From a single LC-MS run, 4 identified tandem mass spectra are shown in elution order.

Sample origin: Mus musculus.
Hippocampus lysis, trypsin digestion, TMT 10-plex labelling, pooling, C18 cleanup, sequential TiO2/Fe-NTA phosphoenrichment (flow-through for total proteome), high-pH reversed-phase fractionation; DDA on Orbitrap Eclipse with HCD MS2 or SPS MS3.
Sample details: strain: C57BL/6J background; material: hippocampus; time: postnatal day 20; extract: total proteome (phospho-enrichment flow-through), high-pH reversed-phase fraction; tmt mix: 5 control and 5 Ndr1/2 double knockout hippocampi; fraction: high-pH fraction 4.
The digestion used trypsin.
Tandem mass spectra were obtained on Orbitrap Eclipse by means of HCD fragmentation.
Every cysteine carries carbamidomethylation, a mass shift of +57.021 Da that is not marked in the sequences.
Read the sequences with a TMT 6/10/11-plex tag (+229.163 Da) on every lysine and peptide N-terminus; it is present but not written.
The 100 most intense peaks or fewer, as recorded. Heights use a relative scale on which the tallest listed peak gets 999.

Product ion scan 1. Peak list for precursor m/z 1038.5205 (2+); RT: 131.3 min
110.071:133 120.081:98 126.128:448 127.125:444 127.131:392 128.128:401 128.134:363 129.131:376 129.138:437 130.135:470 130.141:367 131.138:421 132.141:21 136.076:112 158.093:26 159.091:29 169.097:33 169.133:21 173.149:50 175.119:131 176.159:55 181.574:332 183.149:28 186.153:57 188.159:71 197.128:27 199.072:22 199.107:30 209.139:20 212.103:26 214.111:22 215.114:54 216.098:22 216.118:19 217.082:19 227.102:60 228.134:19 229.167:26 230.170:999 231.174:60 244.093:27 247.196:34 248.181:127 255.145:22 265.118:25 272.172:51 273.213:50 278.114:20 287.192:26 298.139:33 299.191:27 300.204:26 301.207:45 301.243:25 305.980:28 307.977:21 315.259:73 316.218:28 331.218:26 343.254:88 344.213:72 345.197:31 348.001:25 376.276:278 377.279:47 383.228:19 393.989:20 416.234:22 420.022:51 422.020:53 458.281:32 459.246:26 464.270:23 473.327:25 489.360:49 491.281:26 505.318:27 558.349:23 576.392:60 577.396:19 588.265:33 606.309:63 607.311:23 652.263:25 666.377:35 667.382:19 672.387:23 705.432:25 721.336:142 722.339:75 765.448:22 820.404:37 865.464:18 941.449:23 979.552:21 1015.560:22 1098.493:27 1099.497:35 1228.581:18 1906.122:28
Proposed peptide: NFDDVYDSWESIK
Estimated probability: 0.99
Chemical formula: C89[13C]8H140N18[15N]2O30 | Calculated mass: 2075.0253 Da | Share of listed intensity explained: 70% | Neutral mass: 2075.026 Da | Residues the ladder does not order: Y6-D7, S8-W9
Fragment ions:
mz,ion
376.28,y1
489.36,y2
576.39,y3
705.43,y4
344.21,b1
491.28,b2
606.31,b3
721.34,b4
820.40,b5
1098.49,b7
316.22,a1
120.08,immonium F
136.08,immonium Y
159.09,immonium W
230.17,whole tag
126.13,reporter ion
127.13,reporter ion
127.13,reporter ion
128.13,reporter ion
128.13,reporter ion
129.13,reporter ion
129.14,reporter ion
130.14,reporter ion
130.14,reporter ion
131.14,reporter ion
132.14,reporter ion+i
231.17,whole tag+i
377.28,y1+i
577.40,y3+i
607.31,b3+i
722.34,b4+i
1099.50,b7+i

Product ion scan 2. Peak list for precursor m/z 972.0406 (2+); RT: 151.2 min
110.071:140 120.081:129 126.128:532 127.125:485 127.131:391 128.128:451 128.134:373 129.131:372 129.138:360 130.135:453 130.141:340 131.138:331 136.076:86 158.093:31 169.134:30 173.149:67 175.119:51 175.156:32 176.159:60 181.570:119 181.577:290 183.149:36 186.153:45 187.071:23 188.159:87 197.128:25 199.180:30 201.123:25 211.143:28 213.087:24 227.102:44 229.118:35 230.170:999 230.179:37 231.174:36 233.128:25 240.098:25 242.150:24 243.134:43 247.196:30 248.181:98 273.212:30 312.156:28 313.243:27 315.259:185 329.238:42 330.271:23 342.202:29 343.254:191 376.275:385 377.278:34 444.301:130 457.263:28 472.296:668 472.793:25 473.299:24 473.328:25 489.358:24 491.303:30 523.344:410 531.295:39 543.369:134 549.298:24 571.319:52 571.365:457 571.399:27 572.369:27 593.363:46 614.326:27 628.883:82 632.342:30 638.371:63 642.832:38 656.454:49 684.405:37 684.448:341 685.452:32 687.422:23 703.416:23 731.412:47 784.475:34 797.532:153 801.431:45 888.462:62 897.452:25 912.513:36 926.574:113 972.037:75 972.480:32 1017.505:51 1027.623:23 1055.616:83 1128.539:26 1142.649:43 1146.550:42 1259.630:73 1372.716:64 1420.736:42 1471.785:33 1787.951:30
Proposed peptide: LEVIIEESYDFK
Estimated probability: 0.99
Chemical formula: C85[13C]8H145N15[15N]2O27 | Calculated mass: 1942.0705 Da | Share of listed intensity explained: 80% | Neutral mass: 1942.067 Da | Residues the ladder does not order: none
Fragment ions:
mz,ion
376.28,y1
523.34,y2
638.37,y3
801.43,y4
888.46,y5
1017.51,y6
1146.55,y7
1259.63,y8
1372.72,y9
1471.79,y10
343.25,b1
472.30,b2
571.37,b3
684.45,b4
797.53,b5
926.57,b6
1055.62,b7
1142.65,b8
1420.74,b10
1128.54,y7-H2O
315.26,a1
444.30,a2
543.37,a3
656.45,a4
1027.62,a7
972.04,precursor²⁺
201.12,int. EV-CO
229.12,int. EV
243.13,int. IE
342.20,int. EVI
120.08,immonium F
136.08,immonium Y
230.17,whole tag
126.13,reporter ion
127.13,reporter ion
127.13,reporter ion
128.13,reporter ion
128.13,reporter ion
129.13,reporter ion
129.14,reporter ion
130.14,reporter ion
130.14,reporter ion
131.14,reporter ion
231.17,whole tag+i
377.28,y1+i
473.30,b2+i
572.37,b3+i
685.45,b4+i

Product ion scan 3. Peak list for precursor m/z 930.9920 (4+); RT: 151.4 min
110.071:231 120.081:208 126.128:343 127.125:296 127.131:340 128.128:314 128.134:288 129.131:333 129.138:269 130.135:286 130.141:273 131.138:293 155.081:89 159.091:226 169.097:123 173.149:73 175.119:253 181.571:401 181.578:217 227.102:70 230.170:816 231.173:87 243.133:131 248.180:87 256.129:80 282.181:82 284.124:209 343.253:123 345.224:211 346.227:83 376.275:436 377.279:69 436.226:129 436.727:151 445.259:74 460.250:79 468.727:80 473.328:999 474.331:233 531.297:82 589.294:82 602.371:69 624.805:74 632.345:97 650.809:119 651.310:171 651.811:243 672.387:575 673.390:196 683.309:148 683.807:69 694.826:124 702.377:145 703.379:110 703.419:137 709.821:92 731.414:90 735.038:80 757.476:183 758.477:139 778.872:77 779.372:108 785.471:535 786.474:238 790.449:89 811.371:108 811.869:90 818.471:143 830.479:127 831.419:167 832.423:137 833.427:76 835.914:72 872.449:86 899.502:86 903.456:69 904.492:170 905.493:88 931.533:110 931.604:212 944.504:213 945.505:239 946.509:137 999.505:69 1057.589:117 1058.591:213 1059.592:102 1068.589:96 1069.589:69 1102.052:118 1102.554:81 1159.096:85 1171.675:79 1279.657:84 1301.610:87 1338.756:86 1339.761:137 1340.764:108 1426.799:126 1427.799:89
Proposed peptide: GGTLGGIPGEPAVDHRDVDELLEFINSTEPK
Estimated probability: 0.90
Chemical formula: C158[13C]8H264N40[15N]2O54 | Calculated mass: 3719.9412 Da | Share of listed intensity explained: 52% | Neutral mass: 3719.939 Da | Residues the ladder does not order: G1-T3, L4-G6, P8-E10, P11-I25
Fragment ions:
mz,ion
376.28,y1
473.33,y2
602.37,y3
703.42,y4
790.45,y5
904.49,y6
445.26,b3
672.39,b6
785.47,b7
1068.59,b10
757.48,a7
284.12,int. PGE
110.07,immonium H
120.08,immonium F
230.17,whole tag
126.13,reporter ion
127.13,reporter ion
127.13,reporter ion
128.13,reporter ion
128.13,reporter ion
129.13,reporter ion
129.14,reporter ion
130.14,reporter ion
130.14,reporter ion
131.14,reporter ion
231.17,whole tag+i
377.28,y1+i
474.33,y2+i
673.39,b6+i
758.48,a7+i
786.47,b7+i
905.49,y6+i
1069.59,b10+i
Likely interfering peptide: RDTM(ox)ADGAWDSPALLLELEDAVR, 3+, precursor 930.47. Ions: y1 175.12, y3 345.22, y4 460.25, y5 589.29, y6 702.38, y7 831.42, y8 944.50, y9 1057.59, y12 1338.76

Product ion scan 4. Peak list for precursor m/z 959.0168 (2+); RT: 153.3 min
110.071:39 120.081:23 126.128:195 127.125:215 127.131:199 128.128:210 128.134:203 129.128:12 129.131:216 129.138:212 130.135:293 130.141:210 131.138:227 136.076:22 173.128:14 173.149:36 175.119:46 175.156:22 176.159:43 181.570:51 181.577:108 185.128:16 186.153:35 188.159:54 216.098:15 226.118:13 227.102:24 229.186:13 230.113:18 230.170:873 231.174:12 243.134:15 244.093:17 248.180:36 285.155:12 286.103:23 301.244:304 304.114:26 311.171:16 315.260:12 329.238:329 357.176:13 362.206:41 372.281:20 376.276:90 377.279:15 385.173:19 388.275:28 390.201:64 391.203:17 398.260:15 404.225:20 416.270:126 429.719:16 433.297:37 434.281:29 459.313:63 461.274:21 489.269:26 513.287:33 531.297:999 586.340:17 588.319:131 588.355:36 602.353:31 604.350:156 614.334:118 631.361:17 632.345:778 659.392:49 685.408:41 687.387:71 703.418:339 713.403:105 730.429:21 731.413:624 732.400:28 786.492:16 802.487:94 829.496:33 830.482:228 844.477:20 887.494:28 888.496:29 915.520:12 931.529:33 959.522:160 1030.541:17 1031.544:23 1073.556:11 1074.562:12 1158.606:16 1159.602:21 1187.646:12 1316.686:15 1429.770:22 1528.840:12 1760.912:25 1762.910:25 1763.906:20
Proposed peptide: CVLELADQILETQR
Estimated probability: 0.90
Chemical formula: C79[13C]4H142N21[15N]O27S | Calculated mass: 1916.0240 Da | Share of listed intensity explained: 37% | Neutral mass: 1916.019 Da | Residues the ladder does not order: E4-L5, I9-E11, T12-Q13
Fragment ions:
mz,ion
175.12,y1
404.23,y3
887.49,y7
1073.56,y9
390.20,b1
489.27,b2
602.35,b3
844.48,b5
915.52,b6
1030.54,b7
1158.61,b8
362.21,a1
461.27,a2
230.17,whole tag
126.13,reporter ion
127.13,reporter ion
127.13,reporter ion
128.13,reporter ion
128.13,reporter ion
129.13,reporter ion
129.13,reporter ion
129.14,reporter ion
130.14,reporter ion
130.14,reporter ion
131.14,reporter ion
231.17,whole tag+i
391.20,b1+i
888.50,y7+i
1074.56,y9+i
1159.60,b8+i